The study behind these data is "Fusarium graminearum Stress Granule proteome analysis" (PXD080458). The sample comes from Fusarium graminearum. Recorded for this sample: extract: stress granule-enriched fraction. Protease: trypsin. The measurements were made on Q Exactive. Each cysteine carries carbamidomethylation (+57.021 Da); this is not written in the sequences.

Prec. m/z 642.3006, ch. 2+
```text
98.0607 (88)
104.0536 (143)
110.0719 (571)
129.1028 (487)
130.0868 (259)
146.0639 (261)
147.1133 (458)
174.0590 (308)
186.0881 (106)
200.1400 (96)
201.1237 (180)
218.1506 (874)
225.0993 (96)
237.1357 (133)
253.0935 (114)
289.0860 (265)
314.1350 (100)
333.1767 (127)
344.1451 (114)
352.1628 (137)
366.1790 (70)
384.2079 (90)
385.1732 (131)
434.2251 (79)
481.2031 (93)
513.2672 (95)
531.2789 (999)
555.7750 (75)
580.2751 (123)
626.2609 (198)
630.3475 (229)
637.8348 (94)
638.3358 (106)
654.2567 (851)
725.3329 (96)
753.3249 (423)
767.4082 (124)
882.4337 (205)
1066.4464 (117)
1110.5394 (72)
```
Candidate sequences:
1. [Acetyl]-MDIDHVPTDAK, 99%
Chemical formula: C54H86N14O20S
Taxon: Gibberella zeae
Neutral mass: 1282.587 Da
Stretches of unproven order: none
Fragment assignments:
104.0536: Imm-M
110.0719: Imm-H
129.1028: y1-H2O
130.0868: y1-NH3
146.0639: a1
147.1133: y1
174.0590: b1
200.1400: y2-H2O
201.1237: y2-NH3
218.1506: y2
225.0993: internal-DH-CO
237.1357: internal-HV
253.0935: internal-DH
289.0860: b2
314.1350: internal-PTD
333.1767: y3
344.1451: internal-DID
352.1628: internal-DHV
366.1790: internal-IDH
384.2079: y7++
385.1732: internal-PTDA
434.2251: y4
481.2031: internal-DIDH
513.2672: y5-H2O
531.2789: y5
555.7750: y10++
626.2609: a5
630.3475: y6
654.2567: b5
725.3329: a6
753.3249: b6
767.4082: y7
882.4337: y8
1066.4464: b9
1110.5394: y10